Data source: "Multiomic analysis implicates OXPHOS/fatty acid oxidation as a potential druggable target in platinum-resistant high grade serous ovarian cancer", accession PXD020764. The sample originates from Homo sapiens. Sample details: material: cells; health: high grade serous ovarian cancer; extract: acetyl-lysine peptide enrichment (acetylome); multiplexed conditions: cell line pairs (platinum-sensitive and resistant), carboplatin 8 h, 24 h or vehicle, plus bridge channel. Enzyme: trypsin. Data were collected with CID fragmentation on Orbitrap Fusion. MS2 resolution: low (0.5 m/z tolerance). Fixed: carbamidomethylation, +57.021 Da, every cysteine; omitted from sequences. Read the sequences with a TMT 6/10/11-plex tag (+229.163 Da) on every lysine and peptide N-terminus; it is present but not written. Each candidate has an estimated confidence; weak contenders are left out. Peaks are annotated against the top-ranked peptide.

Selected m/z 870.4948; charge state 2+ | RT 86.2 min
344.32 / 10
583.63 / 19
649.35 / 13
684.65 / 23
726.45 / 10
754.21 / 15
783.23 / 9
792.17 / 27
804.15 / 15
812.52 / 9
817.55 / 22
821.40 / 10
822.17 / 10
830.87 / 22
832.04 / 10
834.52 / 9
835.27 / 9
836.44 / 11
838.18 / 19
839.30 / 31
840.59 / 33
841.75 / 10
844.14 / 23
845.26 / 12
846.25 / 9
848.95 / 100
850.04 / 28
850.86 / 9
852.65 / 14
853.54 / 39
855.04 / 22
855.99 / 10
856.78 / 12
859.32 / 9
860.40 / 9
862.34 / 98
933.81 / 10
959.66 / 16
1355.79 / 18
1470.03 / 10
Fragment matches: 583.63 b(8)²⁺, 684.65 b(10)²⁺, 817.55 b(5)-NH3, 834.52 b(5), 835.27 y(7), 862.34 precursor-NH3²⁺
Shortlist:
1. RVVYSAFLMATPR | very strong
Modified residues: only the fixed ones; Bond coverage: 4 of 12; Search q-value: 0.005; Taxon: Homo sapiens; Precursor neutral mass: 1738.975 Da; Residues the ladder does not order: R1-S5, F7-L8, M9-A10, T11-R13